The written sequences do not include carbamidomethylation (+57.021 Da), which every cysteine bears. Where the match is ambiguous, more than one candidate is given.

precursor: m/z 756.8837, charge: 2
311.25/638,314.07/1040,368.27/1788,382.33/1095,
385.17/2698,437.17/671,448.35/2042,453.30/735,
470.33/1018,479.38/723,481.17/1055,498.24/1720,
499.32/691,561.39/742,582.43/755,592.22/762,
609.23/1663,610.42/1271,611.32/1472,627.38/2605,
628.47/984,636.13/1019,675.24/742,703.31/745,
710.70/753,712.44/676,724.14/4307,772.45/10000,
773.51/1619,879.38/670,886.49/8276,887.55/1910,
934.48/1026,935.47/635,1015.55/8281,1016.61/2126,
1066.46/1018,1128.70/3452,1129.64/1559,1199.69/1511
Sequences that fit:
1. GGQAAIENPNLCLR, 0.99
PTMs: only the fixed ones | Theoretical neutral mass: 1511.7515 Da | Intensity explained: 74% | Backbone bonds with an ion: 8 of 13 | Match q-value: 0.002 | Observed mass: 1511.753 Da | Cleavage: one end was not made by the enzyme | Order taken from the database: G1-Q3, P9-N10, C12-R14
Matched peaks: 448.35 y3 +CLR | 561.39 y4 +L | 772.45 y6 +PN | 886.49 y7 +N | 1015.55 y8 +E | 1128.70 y9 +I | 1199.69 y10 +A | 636.13 y11^2 +A | 314.07 b4 | 385.17 b5 +A | 498.24 b6 +I | 627.38 b7 +E | 368.27 b5-NH3 | 481.17 b6-NH3 | 934.48 b10-H2O | 470.33 a6 | 628.47 b7+i | 773.51 y6+i | 887.55 y7+i | 1016.61 y8+i | 1129.64 y9+i

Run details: Source species: Sus scrofa domesticus. Sample conditions: strain: Pietrain; material: epididymal spermatozoa; health: mature fertile; fraction: gel band 16; extract: SDS extraction, SDS-PAGE in-gel tryptic digest. The proteins were cleaved with trypsin. Recorded with CID fragmentation (instrument: LTQ Orbitrap Velos). Fragment tolerance: 0.5 m/z.